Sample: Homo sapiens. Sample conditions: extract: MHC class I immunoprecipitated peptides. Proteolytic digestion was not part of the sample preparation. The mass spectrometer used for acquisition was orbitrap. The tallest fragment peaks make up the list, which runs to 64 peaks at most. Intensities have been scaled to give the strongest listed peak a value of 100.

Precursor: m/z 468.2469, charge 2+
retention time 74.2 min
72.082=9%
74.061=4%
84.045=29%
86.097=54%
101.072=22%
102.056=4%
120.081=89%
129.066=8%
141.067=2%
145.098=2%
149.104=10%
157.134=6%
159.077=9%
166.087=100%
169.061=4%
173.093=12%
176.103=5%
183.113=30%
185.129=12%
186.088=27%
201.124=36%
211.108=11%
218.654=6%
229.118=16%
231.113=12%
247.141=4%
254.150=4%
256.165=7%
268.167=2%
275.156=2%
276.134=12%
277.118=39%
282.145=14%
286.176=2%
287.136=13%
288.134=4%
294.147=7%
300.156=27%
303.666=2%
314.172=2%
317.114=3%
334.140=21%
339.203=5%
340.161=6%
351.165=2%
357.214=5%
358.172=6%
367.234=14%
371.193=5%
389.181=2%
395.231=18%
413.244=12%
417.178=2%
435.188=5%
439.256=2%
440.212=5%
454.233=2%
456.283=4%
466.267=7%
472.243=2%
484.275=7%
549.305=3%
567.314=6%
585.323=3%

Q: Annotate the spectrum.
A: 166.087: y1 +F; 294.147: y2 +Q; 351.165: y3 +G; 229.118: b2 +EV; 300.156: b3 +A; 413.244: b4 +L; 484.275: b5 +A; 585.323: b6 +T; 276.134: y2-H2O; 277.118: y2-NH3; 334.140: y3-NH3; 435.188: y4-NH3; 211.108: b2-H2O; 282.145: b3-H2O; 395.231: b4-H2O; 466.267: b5-H2O; 567.314: b6-H2O; 102.056: a1; 201.124: a2; 456.283: a5; 141.067: internal TG-H2O; 145.098: internal AT-CO; 157.134: internal AL-CO; 159.077: internal TG; 173.093: internal AT; 185.129: internal AL; 186.088: internal GQ; 256.165: internal ALA; 268.167: internal LAT-H2O; 286.176: internal LAT; 287.136: internal TGQ; 357.214: internal ALAT; 358.172: internal ATGQ; 72.082: imm(V); 74.061: imm(T); 84.045: imm(E-H2O); 86.097: imm(L/I); 101.072: imm(Q); 120.081: imm(F)

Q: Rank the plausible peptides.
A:
* EVALATGQF, 0.99

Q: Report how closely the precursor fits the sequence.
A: Theoretical m/z = 468.2453, thus error = +3.5 ppm.

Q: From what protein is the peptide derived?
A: Transcription factor Dp-2 (TFDP2, Q14188), residues 396 to 404.

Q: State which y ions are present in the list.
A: y1, y2 and y3.